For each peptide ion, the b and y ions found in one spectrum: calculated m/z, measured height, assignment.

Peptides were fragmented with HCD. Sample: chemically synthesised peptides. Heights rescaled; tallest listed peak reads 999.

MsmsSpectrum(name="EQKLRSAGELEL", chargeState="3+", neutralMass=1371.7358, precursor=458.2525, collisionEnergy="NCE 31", mz=[132.102, 999.522, 500.265, 742.421, 556.807, 258.108, 1112.606, 435.743, 870.479, 371.714, 261.145, 655.389, 813.458], i=[999, 519, 270, 190, 130, 90, 90, 70, 70, 50, 20, 20, 20], ion=["y1", "b9", "b9^2+", "b6", "b10^2+", "b2", "b10", "b8^2+", "b8", "b6^2+", "y2", "b5", "b7"])

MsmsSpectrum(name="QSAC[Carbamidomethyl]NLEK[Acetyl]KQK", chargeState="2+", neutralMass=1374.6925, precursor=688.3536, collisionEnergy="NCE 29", mz=[580.808, 624.324, 1089.572, 573.372, 702.414, 929.541, 1160.609, 403.266, 287.135, 275.171, 545.290, 216.098, 147.113, 815.499, 615.301, 465.274], i=[999, 939, 929, 859, 849, 839, 669, 629, 579, 569, 519, 509, 450, 370, 130, 90], ion=["y9^2+", "y10^2+", "y8", "y4", "y5", "y7", "y9", "y3", "b3", "y2", "y8^2+", "b2", "y1", "y6", "b10^2+", "y7^2+"])

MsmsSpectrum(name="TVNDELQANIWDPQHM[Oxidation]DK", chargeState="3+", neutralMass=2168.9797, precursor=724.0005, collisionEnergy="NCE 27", mz=[985.458, 201.123, 771.345, 806.383, 1072.452, 928.418, 870.904, 749.841, 685.812, 886.372, 871.416, 386.176, 1370.616, 546.234, 1185.536, 1299.579, 315.166, 536.729, 650.293, 409.175, 430.193, 559.236, 881.413, 147.113, 672.320, 800.378, 1034.973, 1498.674], i=[999, 390, 360, 200, 180, 160, 140, 130, 120, 120, 110, 70, 60, 50, 50, 50, 40, 40, 40, 30, 30, 30, 30, 20, 20, 20, 20, 20], ion=["b9", "b2", "y6", "y13^2+", "y8", "y15^2+", "y14^2+", "y12^2+", "y11^2+", "y7", "b8", "y6^2+", "y11", "y4", "y9", "y10", "b3", "y8^2+", "y10^2+", "y3", "b4", "b5", "b15^2+", "y1", "b6", "b7", "y17^2+", "y12"])

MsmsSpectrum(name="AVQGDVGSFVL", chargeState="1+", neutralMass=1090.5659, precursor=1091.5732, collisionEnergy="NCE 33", mz=[471.220, 299.171, 570.288, 714.342, 861.410, 627.310, 171.113, 356.193, 960.479, 231.170], i=[999, 490, 470, 300, 290, 230, 210, 170, 110, 70], ion=["b5", "b3", "b6", "b8", "b9", "b7", "b2", "b4", "b10", "y2"])